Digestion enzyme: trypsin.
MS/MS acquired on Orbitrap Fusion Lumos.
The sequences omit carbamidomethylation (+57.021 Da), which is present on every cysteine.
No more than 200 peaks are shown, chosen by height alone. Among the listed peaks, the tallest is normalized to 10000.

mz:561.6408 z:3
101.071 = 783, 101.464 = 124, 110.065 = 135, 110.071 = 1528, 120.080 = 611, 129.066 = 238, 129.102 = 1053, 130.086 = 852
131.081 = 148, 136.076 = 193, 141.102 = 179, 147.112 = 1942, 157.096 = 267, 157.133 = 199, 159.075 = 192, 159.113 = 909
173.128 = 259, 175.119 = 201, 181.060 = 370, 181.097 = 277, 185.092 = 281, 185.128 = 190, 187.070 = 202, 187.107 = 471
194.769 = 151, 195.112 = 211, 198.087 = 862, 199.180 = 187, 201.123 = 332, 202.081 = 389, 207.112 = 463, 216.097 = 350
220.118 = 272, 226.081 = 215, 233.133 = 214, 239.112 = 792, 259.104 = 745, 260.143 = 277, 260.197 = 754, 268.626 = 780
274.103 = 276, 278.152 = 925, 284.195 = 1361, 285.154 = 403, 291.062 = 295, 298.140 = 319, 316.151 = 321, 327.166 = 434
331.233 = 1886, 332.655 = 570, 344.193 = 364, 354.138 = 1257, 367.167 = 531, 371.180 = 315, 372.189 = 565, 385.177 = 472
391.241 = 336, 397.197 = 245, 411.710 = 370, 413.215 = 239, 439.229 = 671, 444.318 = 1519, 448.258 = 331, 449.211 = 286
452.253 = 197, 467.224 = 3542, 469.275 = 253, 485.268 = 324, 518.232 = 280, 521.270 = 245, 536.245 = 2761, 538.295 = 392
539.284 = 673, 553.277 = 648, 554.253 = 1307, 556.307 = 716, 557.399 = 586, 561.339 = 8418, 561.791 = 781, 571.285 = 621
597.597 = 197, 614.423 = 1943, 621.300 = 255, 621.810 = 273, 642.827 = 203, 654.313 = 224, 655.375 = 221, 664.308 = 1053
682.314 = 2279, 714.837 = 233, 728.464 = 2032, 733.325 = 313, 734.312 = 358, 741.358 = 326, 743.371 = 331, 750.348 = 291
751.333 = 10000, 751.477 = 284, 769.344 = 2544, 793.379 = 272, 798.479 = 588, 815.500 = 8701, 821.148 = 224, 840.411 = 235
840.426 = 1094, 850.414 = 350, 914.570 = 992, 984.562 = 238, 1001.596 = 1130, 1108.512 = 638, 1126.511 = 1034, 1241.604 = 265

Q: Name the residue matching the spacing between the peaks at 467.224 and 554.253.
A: The match is serine (S): gap 87.029, residue mass 87.032.

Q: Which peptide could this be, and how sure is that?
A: HTDISQSVSNGLIAIK
Probability correct: 99%
Next best: none close

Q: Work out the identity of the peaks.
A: 101.071 imm. Q; 110.071 imm. H; 129.102 y1-H2O; 130.086 y1-NH3; 147.112 y1; 157.133 int IA-CO; 159.113 int SV-CO; 173.128 int IS-CO; 185.128 int IA; 187.107 int SV; 198.087 int SQ-H2O; 201.123 int IS; 202.081 int SN; 216.097 int SQ; 239.112 b2; 259.104 int SNG; 260.197 y2; 268.626 b5-H2O^2; 284.195 int GLI; 285.154 int NGL; 298.140 int DIS-H2O; 316.151 int DIS; 331.233 y3; 332.655 b6-H2O^2; 354.138 b3; 372.189 int SNGL; 385.177 b7^2; 439.229 a4; 444.318 y4; 449.211 b4-H2O; 467.224 b4; 536.245 b5-H2O; 554.253 b5; 557.399 y5; 614.423 y6; 664.308 b6-H2O; 682.314 b6; 728.464 y7; 751.333 b7-H2O; 769.344 b7; 798.479 y8-NH3; 815.500 y8; 850.414 b8-H2O; 914.570 y9; 984.562 y10-NH3; 1001.596 y10; 1108.512 b11-H2O; 1126.511 b11

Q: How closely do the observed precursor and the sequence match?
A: Calc. m/z 561.6406, error +0.4 ppm.

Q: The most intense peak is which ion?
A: The peak at m/z 751.333 belongs to b7-H2O, i.e. the first 7 residues (HTDISQS), charge 1+ after loss of water.

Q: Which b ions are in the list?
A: b2, b3, b4, b5, b6, b7 and b11.

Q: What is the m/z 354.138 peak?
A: The m/z 354.138 peak is b3, meaning the first 3 residues (HTD), charge 1+.